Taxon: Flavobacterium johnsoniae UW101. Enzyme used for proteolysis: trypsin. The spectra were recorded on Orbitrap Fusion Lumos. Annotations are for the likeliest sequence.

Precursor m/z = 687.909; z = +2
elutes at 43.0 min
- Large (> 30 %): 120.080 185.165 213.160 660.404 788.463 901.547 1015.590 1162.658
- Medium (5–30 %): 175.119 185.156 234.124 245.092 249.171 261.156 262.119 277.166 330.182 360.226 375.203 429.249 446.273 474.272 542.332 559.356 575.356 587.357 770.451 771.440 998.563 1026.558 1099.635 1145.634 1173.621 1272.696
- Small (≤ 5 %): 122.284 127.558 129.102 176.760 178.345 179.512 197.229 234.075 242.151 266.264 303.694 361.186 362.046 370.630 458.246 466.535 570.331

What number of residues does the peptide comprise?
The peptide has 12 residues.

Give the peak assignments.
120.080: imm(F) | 175.119: y1+ | 185.165: a2+ | 213.160: b2+ | 234.124: int(FN-CO) | 242.151: int(LQ) | 262.119: int(FN) | 360.226: b3+ | 361.186: int(VFN) | 375.203: int(FNL) | 429.249: y4-NH3+ | 446.273: y4+ | 474.272: b4+ | 542.332: y5-NH3+ | 559.356: y5+ | 570.331: b5-NH3+ | 587.357: b5+ | 660.404: y6+ | 770.451: y7-H2O+ | 771.440: y7-NH3+ | 788.463: y7+ | 901.547: y8+ | 998.563: y9-NH3+ | 1015.590: y9+ | 1145.634: y10-NH3+ | 1162.658: y10+

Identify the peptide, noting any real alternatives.
LVFNLQTLGTIR (confidence 99%)

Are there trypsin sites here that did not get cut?
No.

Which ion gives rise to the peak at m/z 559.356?
You are looking at y5+ at m/z 559.356, which corresponds to the last 5 residues (LGTIR), charge 1+.